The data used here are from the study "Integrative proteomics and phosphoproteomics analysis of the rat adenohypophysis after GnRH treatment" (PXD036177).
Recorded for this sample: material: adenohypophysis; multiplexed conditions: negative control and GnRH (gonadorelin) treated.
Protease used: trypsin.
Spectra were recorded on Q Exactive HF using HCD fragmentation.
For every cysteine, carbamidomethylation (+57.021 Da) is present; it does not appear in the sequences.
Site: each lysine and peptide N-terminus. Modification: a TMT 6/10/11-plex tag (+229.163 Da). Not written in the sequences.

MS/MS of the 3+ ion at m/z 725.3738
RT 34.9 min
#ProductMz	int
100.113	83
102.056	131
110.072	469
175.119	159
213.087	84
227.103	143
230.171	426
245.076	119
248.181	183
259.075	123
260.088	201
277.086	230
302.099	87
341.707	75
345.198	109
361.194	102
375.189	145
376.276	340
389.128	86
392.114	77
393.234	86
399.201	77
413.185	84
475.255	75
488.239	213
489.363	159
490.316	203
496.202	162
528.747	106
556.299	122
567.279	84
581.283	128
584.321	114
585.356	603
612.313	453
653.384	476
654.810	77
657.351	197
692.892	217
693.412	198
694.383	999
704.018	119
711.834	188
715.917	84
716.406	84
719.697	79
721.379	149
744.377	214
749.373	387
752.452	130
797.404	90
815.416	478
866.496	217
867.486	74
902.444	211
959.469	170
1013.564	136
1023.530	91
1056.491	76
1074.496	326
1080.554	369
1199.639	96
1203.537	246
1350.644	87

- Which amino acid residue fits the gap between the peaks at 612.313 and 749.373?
  The gap equals 137.060 and corresponds to histidine (H), which has a residue mass of 137.059.

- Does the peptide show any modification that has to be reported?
  Negative.

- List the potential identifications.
  MNHHPEWFNVYNK [0.99]

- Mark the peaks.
  immonium E (102.056), immonium H (110.072), cleaved tag (230.171), b4^2 (375.189), y1 (376.276), internal PEW (413.185), b2 (475.255), b6^2 (488.239), y2 (490.316), b7^2 (581.283), a3 (584.321), b3 (612.313), y3 (653.384), b8^2 (654.810), b9^2 (711.834), prec-NH3^3 (719.697), a4 (721.379), b4 (749.373), y4 (752.452), y5 (866.496), y6 (1013.564), y7 (1199.639)

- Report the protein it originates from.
  4a-hydroxytetrahydrobiopterin dehydratase (rCG_24178, A6KAP8), residues 60 to 72 (not unique: other genes encoding it, 1).

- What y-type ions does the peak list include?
  y1, y2, y3, y4, y5, y6 and y7.

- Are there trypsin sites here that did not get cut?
  No, none.

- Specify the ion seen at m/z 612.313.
  The peak at m/z 612.313 is assigned to b3, which represents the first 3 residues (MNH), charge 1+.